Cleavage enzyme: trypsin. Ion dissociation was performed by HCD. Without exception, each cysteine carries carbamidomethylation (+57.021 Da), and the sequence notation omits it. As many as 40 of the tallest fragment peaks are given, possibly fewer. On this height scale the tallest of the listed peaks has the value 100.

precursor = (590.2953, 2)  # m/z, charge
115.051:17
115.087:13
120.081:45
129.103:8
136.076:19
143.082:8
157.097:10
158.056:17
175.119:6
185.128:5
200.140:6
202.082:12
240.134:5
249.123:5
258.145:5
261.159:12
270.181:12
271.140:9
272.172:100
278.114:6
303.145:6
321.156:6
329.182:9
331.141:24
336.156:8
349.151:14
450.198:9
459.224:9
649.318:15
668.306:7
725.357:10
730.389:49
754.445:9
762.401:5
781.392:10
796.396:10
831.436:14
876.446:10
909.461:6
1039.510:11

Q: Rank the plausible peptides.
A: {"(carb)-ASFTPFVDPR": "99%"}

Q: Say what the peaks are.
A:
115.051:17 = b1
115.087:13 = n/a
120.081:45 = immonium F
129.103:8 = n/a
136.076:19 = n/a
143.082:8 = n/a
157.097:10 = n/a
158.056:17 = n/a
175.119:6 = y1
185.128:5 = n/a
200.140:6 = n/a
202.082:12 = b2
240.134:5 = n/a
249.123:5 = int FT
258.145:5 = n/a
261.159:12 = n/a
270.181:12 = n/a
271.140:9 = n/a
272.172:100 = y2
278.114:6 = n/a
303.145:6 = n/a
321.156:6 = a3
329.182:9 = n/a
331.141:24 = b3-H2O
336.156:8 = int SFT
349.151:14 = b3
450.198:9 = b4
459.224:9 = int PFVD
649.318:15 = n/a
668.306:7 = n/a
725.357:10 = n/a
730.389:49 = y6
754.445:9 = n/a
762.401:5 = n/a
781.392:10 = n/a
796.396:10 = n/a
831.436:14 = y7
876.446:10 = n/a
909.461:6 = n/a
1039.510:11 = n/a

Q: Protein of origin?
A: TRAF2 and NCK-interacting protein kinase (TNIK, Q9UKE5), residues 971 to 980.

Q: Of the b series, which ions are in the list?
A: b1, b2, b3 and b4.

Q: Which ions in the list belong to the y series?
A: y1, y2, y6 and y7.